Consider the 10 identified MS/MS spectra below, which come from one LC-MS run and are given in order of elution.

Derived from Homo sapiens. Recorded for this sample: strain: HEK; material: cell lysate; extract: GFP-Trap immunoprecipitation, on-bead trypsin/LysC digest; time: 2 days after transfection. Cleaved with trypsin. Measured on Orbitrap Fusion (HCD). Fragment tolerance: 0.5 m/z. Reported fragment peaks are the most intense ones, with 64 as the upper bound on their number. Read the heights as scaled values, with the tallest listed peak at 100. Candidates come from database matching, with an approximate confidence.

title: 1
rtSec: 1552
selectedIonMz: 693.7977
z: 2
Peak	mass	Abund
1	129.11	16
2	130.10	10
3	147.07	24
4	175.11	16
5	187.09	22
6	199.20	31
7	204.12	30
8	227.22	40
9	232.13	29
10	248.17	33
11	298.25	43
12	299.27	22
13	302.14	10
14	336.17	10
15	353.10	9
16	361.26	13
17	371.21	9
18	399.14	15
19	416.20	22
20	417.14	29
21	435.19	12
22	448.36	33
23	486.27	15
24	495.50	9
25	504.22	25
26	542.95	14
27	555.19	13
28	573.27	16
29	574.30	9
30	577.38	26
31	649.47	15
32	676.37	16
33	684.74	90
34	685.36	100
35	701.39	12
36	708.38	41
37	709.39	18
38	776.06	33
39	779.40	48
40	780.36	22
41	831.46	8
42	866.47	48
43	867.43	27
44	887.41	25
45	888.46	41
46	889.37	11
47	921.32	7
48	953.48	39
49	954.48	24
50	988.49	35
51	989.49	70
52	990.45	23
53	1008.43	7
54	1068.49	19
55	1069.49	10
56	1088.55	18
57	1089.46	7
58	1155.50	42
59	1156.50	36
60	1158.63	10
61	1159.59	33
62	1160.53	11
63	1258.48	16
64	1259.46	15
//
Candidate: QCSDSSAMESLTK
Estimated probability: 0.90
Source protein: Stalled ribosome sensor GCN1 (GCN1, Q92616)
Precursor neutral mass: 1385.581 Da
Assigned peaks:
mz,ion
129.11,y(1)-H2O
147.07,y(1)
204.12,a(2)
232.13,b(2)
248.17,y(2)
302.14,b(3)-NH3
361.26,y(3)
416.20,b(4)-H2O
417.14,b(4)-NH3
448.36,y(4)
504.22,b(5)-NH3
577.38,y(5)
684.74,precursor-H2O^2+
708.38,y(6)
709.39,y(6) isotope
779.40,y(7)
780.36,y(7) isotope
866.47,y(8)
867.43,y(8) isotope
921.32,b(9)-H2O
953.48,y(9)
954.48,y(9) isotope
1008.43,b(10)-H2O
1068.49,y(10)
1069.49,y(10) isotope
1155.50,y(11)
1156.50,y(11) isotope
1258.48,y(12)
1259.46,y(12) isotope

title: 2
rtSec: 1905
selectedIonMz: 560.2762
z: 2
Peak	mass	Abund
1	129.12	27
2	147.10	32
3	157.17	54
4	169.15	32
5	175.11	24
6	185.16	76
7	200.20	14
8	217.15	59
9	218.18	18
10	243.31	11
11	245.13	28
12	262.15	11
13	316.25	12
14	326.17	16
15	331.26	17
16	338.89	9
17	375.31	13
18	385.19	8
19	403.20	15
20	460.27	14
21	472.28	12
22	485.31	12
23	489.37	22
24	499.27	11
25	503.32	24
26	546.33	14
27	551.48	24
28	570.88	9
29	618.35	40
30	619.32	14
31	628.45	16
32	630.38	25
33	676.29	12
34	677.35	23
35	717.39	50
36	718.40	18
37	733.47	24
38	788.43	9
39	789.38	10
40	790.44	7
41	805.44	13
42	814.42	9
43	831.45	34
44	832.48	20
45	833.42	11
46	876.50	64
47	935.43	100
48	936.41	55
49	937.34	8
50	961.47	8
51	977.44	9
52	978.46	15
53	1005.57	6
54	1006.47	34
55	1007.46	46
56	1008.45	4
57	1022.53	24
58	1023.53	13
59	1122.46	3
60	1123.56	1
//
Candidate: LACDVDQVTR
Estimated probability: 0.90
Source protein: DNA-dependent protein kinase catalytic subunit (PRKDC, P78527)
Precursor neutral mass: 1118.538 Da
Assigned peaks:
mz,ion
157.17,a(2)
175.11,y(1)
185.16,b(2)
375.31,y(3)
385.19,b(4)-H2O
403.20,b(4)
485.31,y(4)-H2O
503.32,y(4)
551.48,precursor-H2O^2+
618.35,y(5)
619.32,y(5) isotope
717.39,y(6)
718.40,y(6) isotope
814.42,y(7)-H2O
935.43,y(8)
936.41,y(8) isotope
1006.47,y(9)

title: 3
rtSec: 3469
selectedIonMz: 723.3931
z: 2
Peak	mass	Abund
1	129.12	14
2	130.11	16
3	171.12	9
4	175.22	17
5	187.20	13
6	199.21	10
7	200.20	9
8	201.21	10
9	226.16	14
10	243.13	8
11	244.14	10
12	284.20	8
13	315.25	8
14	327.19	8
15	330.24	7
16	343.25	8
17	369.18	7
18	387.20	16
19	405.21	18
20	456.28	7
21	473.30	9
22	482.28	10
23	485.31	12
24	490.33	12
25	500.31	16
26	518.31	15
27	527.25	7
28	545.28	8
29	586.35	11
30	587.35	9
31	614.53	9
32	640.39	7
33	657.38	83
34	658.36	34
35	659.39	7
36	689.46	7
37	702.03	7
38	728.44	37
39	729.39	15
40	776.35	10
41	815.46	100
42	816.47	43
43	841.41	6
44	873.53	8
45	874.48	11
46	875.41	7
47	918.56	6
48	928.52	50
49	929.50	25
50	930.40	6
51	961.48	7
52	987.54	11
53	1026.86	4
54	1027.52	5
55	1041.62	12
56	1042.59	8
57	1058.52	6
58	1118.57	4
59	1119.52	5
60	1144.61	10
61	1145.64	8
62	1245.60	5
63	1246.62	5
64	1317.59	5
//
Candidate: LSTCLLSAPSGIQR
Estimated probability: 0.90
Source protein: Rho guanine nucleotide exchange factor 40 (ARHGEF40, Q8TER5)
Precursor neutral mass: 1444.772 Da
Assigned peaks:
mz,ion
175.22,y(1)
201.21,b(2)
284.20,b(3)-H2O
387.20,b(4)-H2O
405.21,b(4)
456.28,y(4)-NH3
473.30,y(4)
490.33,a(5)
500.31,b(5)-H2O
518.31,b(5)
614.53,y(12)-H2O^2+
640.39,y(6)-NH3
657.38,y(6)
658.36,y(6) isotope
728.44,y(7)
729.39,y(7) isotope
815.46,y(8)
816.47,y(8) isotope
928.52,y(9)
929.50,y(9) isotope
1041.62,y(10)
1042.59,y(10) isotope
1144.61,y(11)
1145.64,y(11) isotope
1245.60,y(12)
1246.62,y(12) isotope

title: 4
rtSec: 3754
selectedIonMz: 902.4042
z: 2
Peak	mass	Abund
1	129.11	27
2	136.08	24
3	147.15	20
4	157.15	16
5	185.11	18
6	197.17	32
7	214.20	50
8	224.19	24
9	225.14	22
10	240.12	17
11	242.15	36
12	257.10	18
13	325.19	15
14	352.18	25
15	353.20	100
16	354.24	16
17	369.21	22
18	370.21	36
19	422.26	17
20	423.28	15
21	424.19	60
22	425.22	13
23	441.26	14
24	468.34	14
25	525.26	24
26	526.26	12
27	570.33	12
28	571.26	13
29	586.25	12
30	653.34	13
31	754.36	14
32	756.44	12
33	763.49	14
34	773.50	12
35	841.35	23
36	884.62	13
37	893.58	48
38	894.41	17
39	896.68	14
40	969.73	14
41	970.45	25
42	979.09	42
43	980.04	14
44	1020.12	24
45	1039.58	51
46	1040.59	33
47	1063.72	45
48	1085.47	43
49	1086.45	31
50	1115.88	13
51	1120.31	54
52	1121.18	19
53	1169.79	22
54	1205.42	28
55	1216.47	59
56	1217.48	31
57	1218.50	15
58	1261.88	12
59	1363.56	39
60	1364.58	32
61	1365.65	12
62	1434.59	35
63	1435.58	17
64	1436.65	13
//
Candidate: QLQAFMDESTQCFQK
Estimated probability: 0.90
Source protein: Kinetochore-associated protein DSN1 homolog (DSN1, Q9H410)
Precursor neutral mass: 1802.794 Da
Assigned peaks:
mz,ion
129.11,y(1)-H2O
147.15,y(1)
214.20,a(2)
224.19,b(2)-H2O
242.15,b(2)
257.10,y(2)-H2O
352.18,b(3)-H2O
353.20,b(3)-NH3
354.24,b(3)-NH3 isotope
370.21,b(3)
422.26,y(3)
424.19,b(4)-NH3
425.22,b(4)-NH3 isotope
441.26,b(4)
525.26,y(4)
570.33,b(5)-H2O
571.26,b(5)-NH3
653.34,y(5)
754.36,y(6)
841.35,y(7)
893.58,precursor-H2O^2+
970.45,y(8)
1085.47,y(9)
1086.45,y(9) isotope
1216.47,y(10)
1217.48,y(10) isotope
1363.56,y(11)
1364.58,y(11) isotope
1434.59,y(12)
1435.58,y(12) isotope

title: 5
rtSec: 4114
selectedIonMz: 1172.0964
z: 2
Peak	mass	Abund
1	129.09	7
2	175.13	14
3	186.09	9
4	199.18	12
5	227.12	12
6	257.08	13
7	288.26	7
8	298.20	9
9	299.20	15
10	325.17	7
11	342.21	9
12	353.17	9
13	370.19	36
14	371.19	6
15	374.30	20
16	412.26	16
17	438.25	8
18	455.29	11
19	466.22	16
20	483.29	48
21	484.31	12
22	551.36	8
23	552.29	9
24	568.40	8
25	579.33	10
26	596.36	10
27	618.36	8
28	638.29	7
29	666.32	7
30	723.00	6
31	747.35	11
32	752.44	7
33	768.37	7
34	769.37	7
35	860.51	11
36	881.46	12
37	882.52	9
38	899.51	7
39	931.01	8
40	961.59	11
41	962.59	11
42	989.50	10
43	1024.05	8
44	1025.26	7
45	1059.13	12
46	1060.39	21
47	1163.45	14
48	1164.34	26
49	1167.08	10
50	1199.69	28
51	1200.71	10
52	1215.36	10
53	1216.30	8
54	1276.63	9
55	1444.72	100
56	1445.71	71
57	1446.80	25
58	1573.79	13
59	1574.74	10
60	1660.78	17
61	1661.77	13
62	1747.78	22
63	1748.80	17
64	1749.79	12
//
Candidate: IIANALSSEPACLAEIEEDKAR
Estimated probability: 0.90
Source protein: DNA-dependent protein kinase catalytic subunit (PRKDC, P78527)
Precursor neutral mass: 2342.178 Da
Assigned peaks:
mz,ion
175.13,y(1)
199.18,a(2)
227.12,b(2)
298.20,b(3)
374.30,y(3)
412.26,b(4)
455.29,a(5)
466.22,b(5)-NH3
483.29,b(5)
484.31,b(5) isotope
568.40,a(6)
579.33,b(6)-NH3
596.36,b(6)
618.36,y(5)
666.32,b(7)-NH3
723.00,y(13)^2+
747.35,y(6)
752.44,b(8)-H2O
860.51,y(7)
881.46,b(9)-H2O
899.51,b(9)
931.01,y(17)^2+
989.50,y(8)
1059.13,y(20)^2+
1060.39,y(9)
1276.63,y(11)
1444.72,y(13)
1445.71,y(13) isotope
1573.79,y(14)
1574.74,y(14) isotope
1660.78,y(15)
1661.77,y(15) isotope
1747.78,y(16)
1748.80,y(16) isotope

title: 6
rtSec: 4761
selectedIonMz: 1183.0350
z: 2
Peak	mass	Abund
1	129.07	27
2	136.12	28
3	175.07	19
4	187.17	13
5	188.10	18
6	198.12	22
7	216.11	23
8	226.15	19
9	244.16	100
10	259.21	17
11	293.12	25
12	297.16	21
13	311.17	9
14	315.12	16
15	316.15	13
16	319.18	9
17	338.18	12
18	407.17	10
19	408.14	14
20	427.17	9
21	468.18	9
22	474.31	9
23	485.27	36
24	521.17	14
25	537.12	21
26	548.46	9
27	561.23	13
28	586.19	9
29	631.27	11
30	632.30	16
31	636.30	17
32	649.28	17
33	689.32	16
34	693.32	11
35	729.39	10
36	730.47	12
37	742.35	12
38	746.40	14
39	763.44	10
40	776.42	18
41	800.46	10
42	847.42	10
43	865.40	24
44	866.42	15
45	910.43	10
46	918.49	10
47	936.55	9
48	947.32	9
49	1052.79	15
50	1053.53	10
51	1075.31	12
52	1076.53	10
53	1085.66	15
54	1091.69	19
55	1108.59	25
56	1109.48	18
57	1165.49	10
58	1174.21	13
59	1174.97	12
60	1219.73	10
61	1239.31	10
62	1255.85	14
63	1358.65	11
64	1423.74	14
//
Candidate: QMFGNADMNTFPTFKFEDPK
Estimated probability: 0.99
Mods: none
Share of listed intensity explained: 32%
Source protein: ATP synthase peripheral stalk subunit F6, mitochondrial (ATP5PF, P18859)
Precursor neutral mass: 2364.055 Da
Assigned peaks:
mz,ion
129.07,y(1)-H2O
226.15,y(2)-H2O
244.16,y(2)
407.17,b(3)
561.23,b(5)-NH3
631.27,b(6)-H2O
632.30,b(6)-NH3
649.28,b(6)
746.40,b(7)-H2O or y(6)-NH3
763.44,y(6)
910.43,y(7)
1053.53,y(18)^2+
1108.59,y(9)
1109.48,y(9) isotope
1174.21,precursor-H2O^2+
1255.85,y(10)

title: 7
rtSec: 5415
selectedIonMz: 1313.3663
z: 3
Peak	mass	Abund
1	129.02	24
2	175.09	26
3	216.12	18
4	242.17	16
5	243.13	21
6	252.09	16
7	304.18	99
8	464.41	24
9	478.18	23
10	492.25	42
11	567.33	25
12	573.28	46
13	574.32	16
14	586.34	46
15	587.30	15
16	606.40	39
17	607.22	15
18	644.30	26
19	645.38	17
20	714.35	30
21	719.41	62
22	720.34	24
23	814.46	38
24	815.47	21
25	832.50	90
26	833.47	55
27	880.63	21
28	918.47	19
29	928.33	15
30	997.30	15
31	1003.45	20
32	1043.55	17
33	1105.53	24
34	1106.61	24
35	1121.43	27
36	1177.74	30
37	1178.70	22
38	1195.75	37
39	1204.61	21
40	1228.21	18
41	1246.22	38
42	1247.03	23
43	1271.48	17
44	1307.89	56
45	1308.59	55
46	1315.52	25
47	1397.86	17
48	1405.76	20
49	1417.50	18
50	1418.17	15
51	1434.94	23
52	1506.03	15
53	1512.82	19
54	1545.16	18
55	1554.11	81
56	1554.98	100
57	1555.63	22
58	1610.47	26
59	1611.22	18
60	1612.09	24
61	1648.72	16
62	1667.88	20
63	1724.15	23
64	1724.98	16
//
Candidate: AGLLHNILPSQSTDLHHSVGTELLSLVYKGIAPGDER
Estimated probability: 0.99
Mods: none
Share of listed intensity explained: 52%
Source protein: DNA-dependent protein kinase catalytic subunit (PRKDC, P78527)
Precursor neutral mass: 3937.077 Da
Assigned peaks:
mz,ion
129.02,b(2)
175.09,y(1)
242.17,b(3)
304.18,y(2)
492.25,b(5)
573.28,y(5)
574.32,y(5) isotope
606.40,b(6)
607.22,b(6) isotope
644.30,y(6)
719.41,b(7)
720.34,b(7) isotope
814.46,y(8)
832.50,b(8)
833.47,b(8) isotope
880.63,y(16)^2+
918.47,b(17)^2+
1043.55,y(20)-H2O^2+
1105.53,y(10)
1121.43,y(21)^2+
1195.75,y(33)^3+
1204.61,y(11)
1246.22,y(23)^2+
1397.86,y(26)^2+
1417.50,b(27)^2+
1554.11,y(29)^2+
1610.47,y(30)^2+
1724.15,y(32)^2+

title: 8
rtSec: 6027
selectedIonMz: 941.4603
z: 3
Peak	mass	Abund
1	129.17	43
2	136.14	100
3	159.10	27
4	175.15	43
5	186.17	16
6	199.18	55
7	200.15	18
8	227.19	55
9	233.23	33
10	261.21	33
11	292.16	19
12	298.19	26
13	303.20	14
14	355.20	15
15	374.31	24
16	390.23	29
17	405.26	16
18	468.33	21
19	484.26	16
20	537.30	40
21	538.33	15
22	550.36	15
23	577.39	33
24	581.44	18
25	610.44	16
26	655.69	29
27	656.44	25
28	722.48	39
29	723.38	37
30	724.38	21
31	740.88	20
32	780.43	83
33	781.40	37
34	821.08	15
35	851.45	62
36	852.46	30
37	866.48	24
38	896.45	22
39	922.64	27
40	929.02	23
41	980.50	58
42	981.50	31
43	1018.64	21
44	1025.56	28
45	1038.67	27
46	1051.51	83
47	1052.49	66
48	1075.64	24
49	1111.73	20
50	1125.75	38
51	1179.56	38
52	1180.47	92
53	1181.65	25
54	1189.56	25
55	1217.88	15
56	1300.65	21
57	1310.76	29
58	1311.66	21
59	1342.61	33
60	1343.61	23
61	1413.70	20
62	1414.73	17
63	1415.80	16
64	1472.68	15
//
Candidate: IFLAGKDGCLYEVAYQAEAGWFSQR
Estimated probability: 0.90
Source protein: Nuclear pore complex protein Nup155 (NUP155, O75694)
Precursor neutral mass: 2821.359 Da
Assigned peaks:
mz,ion
136.14,imm(Y)
159.10,imm(W)
175.15,y(1)
233.23,a(2)
261.21,b(2)
303.20,y(2)
374.31,b(3)
390.23,y(3)
484.26,b(5)-H2O
537.30,y(4)
538.33,y(4) isotope
655.69,b(12)^2+
723.38,y(5)
724.38,y(5) isotope
740.88,b(14)^2+
780.43,y(6)
781.40,y(6) isotope
851.45,y(7)
852.46,y(7) isotope
980.50,y(8)
981.50,y(8) isotope
1018.64,b(10)
1051.51,y(9)
1052.49,y(9) isotope
1179.56,y(10)
1189.56,y(21)^2+
1310.76,b(12)
1311.66,b(12) isotope
1342.61,y(11)
1343.61,y(11) isotope
1413.70,y(12)
1414.73,y(12) isotope

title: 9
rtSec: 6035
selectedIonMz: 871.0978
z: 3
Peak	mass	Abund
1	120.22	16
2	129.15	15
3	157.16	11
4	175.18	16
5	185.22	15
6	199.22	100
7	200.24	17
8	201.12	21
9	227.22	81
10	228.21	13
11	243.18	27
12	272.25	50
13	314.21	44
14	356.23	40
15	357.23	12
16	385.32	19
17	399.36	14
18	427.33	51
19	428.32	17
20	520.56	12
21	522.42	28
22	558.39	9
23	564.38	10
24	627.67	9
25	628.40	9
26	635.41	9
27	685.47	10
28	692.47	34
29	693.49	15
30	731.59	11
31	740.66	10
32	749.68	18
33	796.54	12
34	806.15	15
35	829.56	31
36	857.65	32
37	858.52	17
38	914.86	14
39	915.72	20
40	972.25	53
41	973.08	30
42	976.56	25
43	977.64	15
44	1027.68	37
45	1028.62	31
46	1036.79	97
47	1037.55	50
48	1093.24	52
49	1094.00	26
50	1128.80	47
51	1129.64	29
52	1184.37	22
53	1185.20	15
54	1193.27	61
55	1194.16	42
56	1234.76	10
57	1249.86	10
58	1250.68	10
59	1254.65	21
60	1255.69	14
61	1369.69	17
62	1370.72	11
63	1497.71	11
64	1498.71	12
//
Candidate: ILEAIENDCIQDFMFHGIHLPR
Estimated probability: 0.90
Source protein: Condensin-2 complex subunit G2 (NCAPG2, Q86XI2)
Precursor neutral mass: 2610.272 Da
Assigned peaks:
mz,ion
120.22,imm(F)
157.16,y(1)-H2O
175.18,y(1)
199.22,a(2)
227.22,b(2)
272.25,y(2)
356.23,b(3)
357.23,b(3) isotope
385.32,y(3)
399.36,a(4)
427.33,b(4)
428.32,b(4) isotope
522.42,y(4)
635.41,y(5)
685.47,y(11)^2+
692.47,y(6)
693.49,y(6) isotope
740.66,y(12)-H2O^2+
749.68,y(12)^2+
806.15,y(13)^2+
829.56,y(7)
857.65,y(14)^2+
914.86,y(15)^2+
972.25,y(16)^2+
976.56,y(8)
977.64,y(8) isotope
1027.68,y(17)-H2O^2+
1036.79,y(17)^2+
1093.24,y(18)^2+
1128.80,y(19)^2+
1193.27,y(20)^2+
1249.86,y(21)^2+
1254.65,y(10)
1255.69,y(10) isotope
1369.69,y(11)
1370.72,y(11) isotope
1497.71,y(12)
1498.71,y(12) isotope

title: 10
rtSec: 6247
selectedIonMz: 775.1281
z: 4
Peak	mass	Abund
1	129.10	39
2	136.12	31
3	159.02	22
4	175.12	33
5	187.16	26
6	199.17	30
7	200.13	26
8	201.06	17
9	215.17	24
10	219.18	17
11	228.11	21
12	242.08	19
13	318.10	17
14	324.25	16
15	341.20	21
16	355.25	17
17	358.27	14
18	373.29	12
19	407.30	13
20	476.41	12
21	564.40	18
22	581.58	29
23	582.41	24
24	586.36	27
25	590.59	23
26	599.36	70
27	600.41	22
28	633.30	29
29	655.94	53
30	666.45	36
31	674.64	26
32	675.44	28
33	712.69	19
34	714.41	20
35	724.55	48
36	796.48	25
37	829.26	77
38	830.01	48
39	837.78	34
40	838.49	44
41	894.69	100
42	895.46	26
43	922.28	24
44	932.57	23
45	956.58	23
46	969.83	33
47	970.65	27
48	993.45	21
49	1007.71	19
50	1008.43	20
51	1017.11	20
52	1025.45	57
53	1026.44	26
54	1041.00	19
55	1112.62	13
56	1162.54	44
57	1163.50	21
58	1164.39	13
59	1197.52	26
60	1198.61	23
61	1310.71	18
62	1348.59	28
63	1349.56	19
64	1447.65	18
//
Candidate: VDKHLCEEENLLQVVWHSMQDEFIR
Estimated probability: 0.90
Source protein: Exocyst complex component 1 (EXOC1, Q9NV70)
Precursor neutral mass: 3096.483 Da
Assigned peaks:
mz,ion
159.02,imm(W)
175.12,y(1)
187.16,a(2)
215.17,b(2)
564.40,y(4)
599.36,b(10)^2+
655.94,b(11)^2+
712.69,b(12)^2+
724.55,y(11)^2+
837.78,y(13)^2+
894.69,y(14)^2+
1008.43,y(8)-NH3 or y(16)^2+
1025.45,y(8)
1026.44,y(8) isotope
1162.54,y(9)
1163.50,y(9) isotope
1197.52,b(10)
1198.61,b(10) isotope
1310.71,b(11)
1348.59,y(10)
1349.56,y(10) isotope
1447.65,y(11)